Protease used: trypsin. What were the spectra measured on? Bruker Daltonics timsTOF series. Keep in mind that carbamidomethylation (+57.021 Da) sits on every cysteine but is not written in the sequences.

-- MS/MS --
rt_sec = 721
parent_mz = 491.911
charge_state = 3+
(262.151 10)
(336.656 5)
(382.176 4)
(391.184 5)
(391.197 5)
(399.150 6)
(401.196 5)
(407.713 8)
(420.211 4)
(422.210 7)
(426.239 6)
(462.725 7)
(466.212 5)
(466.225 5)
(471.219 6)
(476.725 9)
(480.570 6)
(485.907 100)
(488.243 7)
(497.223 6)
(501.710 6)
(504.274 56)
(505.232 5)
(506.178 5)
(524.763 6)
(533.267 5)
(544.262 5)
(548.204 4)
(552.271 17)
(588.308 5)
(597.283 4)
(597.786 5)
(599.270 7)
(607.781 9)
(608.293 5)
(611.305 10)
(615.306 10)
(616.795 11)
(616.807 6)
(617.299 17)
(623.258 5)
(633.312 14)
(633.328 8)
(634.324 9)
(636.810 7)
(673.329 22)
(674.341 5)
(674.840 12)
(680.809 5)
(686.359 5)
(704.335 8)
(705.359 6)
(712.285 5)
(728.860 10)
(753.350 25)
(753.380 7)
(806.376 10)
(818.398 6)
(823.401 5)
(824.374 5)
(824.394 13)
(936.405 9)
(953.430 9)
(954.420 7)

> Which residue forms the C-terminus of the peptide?
R = arginine.

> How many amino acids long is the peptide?
It has 12 residues.

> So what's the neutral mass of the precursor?
1472.711 Da, i.e. (m/z − 1.00728) × 3.

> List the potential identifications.
QLERENAELESR
P(correct): 99%

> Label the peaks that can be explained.
262.151 -> y2; 391.197 -> y3; 401.196 -> y7-NH3++; 476.725 -> b8-H2O++; 485.907 -> prec-H2O+++; 504.274 -> y4; 533.267 -> b9-H2O++; 552.271 -> y9++; 597.786 -> b10-H2O++; 607.781 -> y10-H2O++; 608.293 -> y10-NH3++; 615.306 -> y5-H2O; 616.795 -> y10++; 633.328 -> y5; 673.329 -> y11++; 686.359 -> y6-H2O; 753.350 -> b6-NH3; 818.398 -> y7; 823.401 -> b7-H2O; 824.394 -> b7-NH3; 953.430 -> b8-NH3

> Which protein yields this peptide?
Keratin, type I cuticular Ha6 (KRT36, O76013), residues 113 to 124.

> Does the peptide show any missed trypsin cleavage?
1 left uncut: after R4.

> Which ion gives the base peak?
Assignment for m/z 485.907: prec-H2O+++, i.e. the whole peptide after loss of water.

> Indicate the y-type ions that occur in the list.
y2, y3, y4, y5, y7, y9, y10 and y11.